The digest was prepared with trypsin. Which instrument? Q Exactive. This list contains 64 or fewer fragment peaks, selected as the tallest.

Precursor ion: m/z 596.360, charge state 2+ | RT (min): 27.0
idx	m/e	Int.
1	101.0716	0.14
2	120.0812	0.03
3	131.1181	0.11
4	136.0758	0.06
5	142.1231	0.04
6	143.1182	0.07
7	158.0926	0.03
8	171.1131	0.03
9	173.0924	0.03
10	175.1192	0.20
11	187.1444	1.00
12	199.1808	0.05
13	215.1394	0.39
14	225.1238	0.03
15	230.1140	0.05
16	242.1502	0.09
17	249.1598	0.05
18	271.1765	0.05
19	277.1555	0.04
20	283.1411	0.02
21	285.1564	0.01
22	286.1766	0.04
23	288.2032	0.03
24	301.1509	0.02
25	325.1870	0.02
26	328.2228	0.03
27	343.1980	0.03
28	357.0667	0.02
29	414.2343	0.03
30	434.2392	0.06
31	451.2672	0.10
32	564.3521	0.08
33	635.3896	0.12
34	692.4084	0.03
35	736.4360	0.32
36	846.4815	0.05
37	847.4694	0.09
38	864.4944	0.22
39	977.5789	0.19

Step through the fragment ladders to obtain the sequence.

Neutral mass 1190.705 Da (precursor m/z 596.360, 2+).

Reading the y ions from the C-terminus, with water plus a proton (19.018) as the start:
y1 175.1192: +156.1014 = R
y2 288.2032: +113.0840 = L/I
y3 451.2672: +163.0640 = Y
y4 564.3521: +113.0849 = L/I
y5 635.3896: +71.0375 = A
y6 736.4360: +101.0464 = T
y7 864.4944: +128.0584 = Q
y8 977.5789: +113.0845 = L/I
Difference between MH+ and the last y ion: 214.13 = possibly L/I + T

b series, read from the N-terminus, beginning at a proton (1.007):
b2 215.1394: +214.1321 = possibly L/I + T
b3 328.2228: +113.0834 = L/I

Combined: <214.1321>LQTALYLR. These steps give only the mass of each gap. I and L are not distinguished.

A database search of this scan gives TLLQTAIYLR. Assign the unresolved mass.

TL accounts for the 214.1321 gap (calc. 214.132).
The peptide's calculated mass is 1190.702 Da.

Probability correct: 99%
Interpreted peaks:
Q immonium 101.0716
Y immonium 136.0758
y1-NH3 158.0926
int(TA) 173.0924
y1 175.1192
a2 187.1444
b2 215.1394
int(QT) 230.1140
int(LQ) 242.1502
int(IY-CO) 249.1598
y2-NH3 271.1765
int(IY) 277.1555
int(QTA-H2O) 283.1411
int(TAI) 286.1766
y2 288.2032
int(QTA) 301.1509
int(LQT-H2O) 325.1870
b3 328.2228
int(LQT) 343.1980
int(LQTA) 414.2343
y3-NH3 434.2392
y3 451.2672
y4 564.3521
y5 635.3896
y6 736.4360
y7-H2O 846.4815
y7-NH3 847.4694
y7 864.4944
y8 977.5789